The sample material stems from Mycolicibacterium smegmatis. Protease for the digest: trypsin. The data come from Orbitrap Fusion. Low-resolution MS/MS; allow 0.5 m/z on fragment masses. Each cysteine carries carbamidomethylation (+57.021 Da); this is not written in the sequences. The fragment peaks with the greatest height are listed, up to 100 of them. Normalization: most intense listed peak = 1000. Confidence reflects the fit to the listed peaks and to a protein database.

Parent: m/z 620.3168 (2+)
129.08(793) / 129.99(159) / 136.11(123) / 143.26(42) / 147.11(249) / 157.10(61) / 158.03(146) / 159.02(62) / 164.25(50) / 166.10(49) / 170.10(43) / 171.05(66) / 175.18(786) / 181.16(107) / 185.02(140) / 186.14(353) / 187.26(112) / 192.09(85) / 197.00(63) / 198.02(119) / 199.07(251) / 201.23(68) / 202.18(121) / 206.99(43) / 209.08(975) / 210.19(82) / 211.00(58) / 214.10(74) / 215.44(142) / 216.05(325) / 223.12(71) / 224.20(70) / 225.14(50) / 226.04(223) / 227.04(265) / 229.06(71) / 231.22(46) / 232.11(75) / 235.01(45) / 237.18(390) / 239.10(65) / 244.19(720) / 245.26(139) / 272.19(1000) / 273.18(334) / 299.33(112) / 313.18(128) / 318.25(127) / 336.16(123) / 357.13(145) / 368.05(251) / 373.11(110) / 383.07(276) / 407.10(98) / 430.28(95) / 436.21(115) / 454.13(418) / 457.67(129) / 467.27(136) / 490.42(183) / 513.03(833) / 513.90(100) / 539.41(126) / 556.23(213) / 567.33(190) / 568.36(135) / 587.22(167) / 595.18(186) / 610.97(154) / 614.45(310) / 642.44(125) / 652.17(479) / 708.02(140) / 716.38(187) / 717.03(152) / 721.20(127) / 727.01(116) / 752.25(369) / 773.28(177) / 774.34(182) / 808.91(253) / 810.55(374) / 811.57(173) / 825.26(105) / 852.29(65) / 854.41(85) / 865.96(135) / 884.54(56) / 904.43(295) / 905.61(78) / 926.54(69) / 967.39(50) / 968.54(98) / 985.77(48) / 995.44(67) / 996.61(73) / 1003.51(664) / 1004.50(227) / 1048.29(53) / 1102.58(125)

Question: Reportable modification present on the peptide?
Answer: Negative.

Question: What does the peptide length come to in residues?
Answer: Residue count: 11.

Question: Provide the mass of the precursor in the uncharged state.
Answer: Computed: 1238.619 Da. Method: (m/z − 1.00728) × 2.

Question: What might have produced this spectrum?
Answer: HVVMGANQIDR
Estimated confidence: very high, 99%

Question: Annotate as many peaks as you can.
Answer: 157.10 -> y1-H2O | 158.03 -> y1-NH3 | 175.18 -> y1 | 209.08 -> a2 | 237.18 -> b2 | 318.25 -> b3-H2O | 336.16 -> b3 | 467.27 -> b4 | 595.18 -> b6 | 716.38 -> y6 | 773.28 -> y7 | 904.43 -> y8 | 905.61 -> y8 isotope | 1003.51 -> y9 | 1004.50 -> y9 isotope | 1102.58 -> y10

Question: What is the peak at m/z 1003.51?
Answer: Peak at m/z 1003.51, assigned y9: the last 9 residues (VMGANQIDR), charge 1+.